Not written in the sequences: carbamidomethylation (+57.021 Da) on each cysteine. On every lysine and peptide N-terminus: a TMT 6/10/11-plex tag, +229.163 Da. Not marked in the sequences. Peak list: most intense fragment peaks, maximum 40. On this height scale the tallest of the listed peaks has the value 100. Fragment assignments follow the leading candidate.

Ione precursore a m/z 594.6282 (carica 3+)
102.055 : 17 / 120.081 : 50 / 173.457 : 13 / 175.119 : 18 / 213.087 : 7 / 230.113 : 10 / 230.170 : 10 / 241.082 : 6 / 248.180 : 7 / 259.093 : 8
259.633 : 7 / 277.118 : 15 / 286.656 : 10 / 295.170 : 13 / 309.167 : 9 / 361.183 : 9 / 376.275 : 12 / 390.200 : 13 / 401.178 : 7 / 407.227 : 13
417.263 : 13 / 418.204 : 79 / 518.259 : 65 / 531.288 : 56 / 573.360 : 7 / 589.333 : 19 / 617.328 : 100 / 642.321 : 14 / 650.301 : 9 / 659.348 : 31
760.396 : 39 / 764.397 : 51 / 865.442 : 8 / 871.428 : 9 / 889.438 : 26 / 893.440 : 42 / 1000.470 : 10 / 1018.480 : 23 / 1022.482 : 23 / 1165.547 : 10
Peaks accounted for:
| m/z | ion |
|---|---|
| 175.119 | y1 +R |
| 361.183 | y3 +GE |
| 418.204 | y4 +G |
| 531.288 | y5 +I |
| 659.348 | y6 +Q |
| 760.396 | y7 +T |
| 889.438 | y8 +E |
| 1018.480 | y9 +E |
| 1165.547 | y10 +F |
| 390.200 | b1 +C |
| 518.259 | b2 +Q |
| 617.328 | b3 +V |
| 764.397 | b4 +F |
| 893.440 | b5 +E |
| 1022.482 | b6 +E |
| 401.178 | y4-17 |
| 642.321 | y6-17 |
| 871.428 | y8-18 |
| 1000.470 | y9-18 |
| 589.333 | a3 |
| 865.442 | a5 |
| 230.113 | internal TQ |
| 241.082 | internal EE-18 |
| 259.093 | internal EE |
| 277.118 | internal FE |
| 102.055 | E immonium |
| 120.081 | F immonium |
| 230.170 | tag ion |
Peptide call: CQVFEETQIGGER
Reliability: 0.99
Mods: only the fixed ones
Source protein: T-complex protein 1 subunit eta (CCT7, Q99832)
Protein's organism: Homo sapiens

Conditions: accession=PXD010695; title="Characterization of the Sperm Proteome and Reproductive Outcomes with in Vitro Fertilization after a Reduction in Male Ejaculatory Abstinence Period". Sample source (organism): Homo sapiens. Digestion was done with trypsin. Tandem mass spectra were obtained on Orbitrap Fusion by means of HCD fragmentation.